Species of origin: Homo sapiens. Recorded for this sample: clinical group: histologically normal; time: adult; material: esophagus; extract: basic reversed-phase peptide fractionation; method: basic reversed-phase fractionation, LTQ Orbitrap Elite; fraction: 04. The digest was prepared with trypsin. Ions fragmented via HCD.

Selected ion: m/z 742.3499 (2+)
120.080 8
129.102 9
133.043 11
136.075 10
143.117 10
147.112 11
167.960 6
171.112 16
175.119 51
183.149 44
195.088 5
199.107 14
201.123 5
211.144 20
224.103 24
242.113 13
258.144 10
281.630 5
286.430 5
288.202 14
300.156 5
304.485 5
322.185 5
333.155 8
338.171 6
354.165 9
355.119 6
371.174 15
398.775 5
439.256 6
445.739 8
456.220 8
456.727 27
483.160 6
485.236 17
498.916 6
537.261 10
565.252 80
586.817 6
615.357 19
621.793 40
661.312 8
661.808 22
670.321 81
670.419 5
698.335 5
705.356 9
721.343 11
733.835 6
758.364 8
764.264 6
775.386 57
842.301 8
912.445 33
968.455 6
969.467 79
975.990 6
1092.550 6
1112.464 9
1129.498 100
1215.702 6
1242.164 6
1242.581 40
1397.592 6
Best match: [Carbamyl]-TPLC[Carbamidomethyl]GHC[Carbamidomethyl]NNVIR, 99%
Calculated monoisotopic mass: 1482.6820 Da
Mass error: +2.2 ppm
Explained intensity: 74%
Protein: LIM domain-binding protein 3 (LDB3, O75112)
Residues: 548-559
Protein's organism: Homo sapiens
Precursor neutral mass: 1482.685 Da
Order not fixed by the main ion series: N8-V10
Assigned peaks: immonium C(cam) = 133.04, y1+ = 175.12, internal PL-CO = 183.15, internal GH = 195.09, internal PL = 211.14, b2-H2O+ = 224.10, b2+ = 242.11, y2+ = 288.20, internal C[Carbamidomethyl]GH = 355.12, internal PLC[Carbamidomethyl] = 371.17, y7++ = 456.73, y8++ = 485.24, y9++ = 565.25, y5+ = 615.36, y10++ = 621.79, y11-NH3++ = 661.81, y11++ = 670.32, prec-NH3++ = 733.84, y6-NH3+ = 758.36, y6+ = 775.39, y7+ = 912.45, y8+ = 969.47, y9-NH3+ = 1112.46, y9+ = 1129.50, y10+ = 1242.58